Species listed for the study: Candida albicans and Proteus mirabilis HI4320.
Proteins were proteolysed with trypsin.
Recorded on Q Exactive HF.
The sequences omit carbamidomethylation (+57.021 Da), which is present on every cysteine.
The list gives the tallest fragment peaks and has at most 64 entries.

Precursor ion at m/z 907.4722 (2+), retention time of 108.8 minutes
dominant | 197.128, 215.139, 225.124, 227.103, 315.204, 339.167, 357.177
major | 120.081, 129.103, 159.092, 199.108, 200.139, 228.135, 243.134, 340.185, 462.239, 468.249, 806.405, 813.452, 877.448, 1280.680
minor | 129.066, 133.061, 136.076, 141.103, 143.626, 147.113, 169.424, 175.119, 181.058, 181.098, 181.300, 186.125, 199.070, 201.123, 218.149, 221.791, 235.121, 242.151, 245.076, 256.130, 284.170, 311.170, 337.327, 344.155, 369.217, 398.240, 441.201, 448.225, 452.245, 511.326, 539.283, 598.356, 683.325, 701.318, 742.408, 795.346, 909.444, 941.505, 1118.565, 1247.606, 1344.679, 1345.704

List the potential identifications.
* EINLPELQAGSSIM[+15.9949]PAK: very high, 99%

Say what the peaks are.
147.113 -> y1, 218.149 -> y2, 315.204 -> y3, 462.239 -> y4, 806.405 -> y8, 877.448 -> y9, 1344.679 -> y13, 243.134 -> b2, 357.177 -> b3, 129.103 -> y1-H2O, 200.139 -> y2-H2O, 201.123 -> y2-NH3, 398.240 -> y4-CH4SO, 511.326 -> y5-CH4SO, 598.356 -> y6-CH4SO, 742.408 -> y8-CH4SO, 941.505 -> y10-CH4SO, 1280.680 -> y13-CH4SO, 225.124 -> b2-H2O, 339.167 -> b3-H2O, 452.245 -> b4-H2O, 215.139 -> a2, 129.066 -> internal-AG, 199.108 -> internal-PE-CO, 227.103 -> internal-PE, 228.135 -> internal-IN, 242.151 -> internal-LQ, 340.185 -> internal-LPE, 344.155 -> internal-QAGS, 468.249 -> internal-PELQ, 539.283 -> internal-PELQA

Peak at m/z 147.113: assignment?
m/z 147.113 is due to y1, that is, the last residue (K), charge 1+.

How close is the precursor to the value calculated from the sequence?
Against the calculated m/z of 907.4719, the error is +0.4 ppm.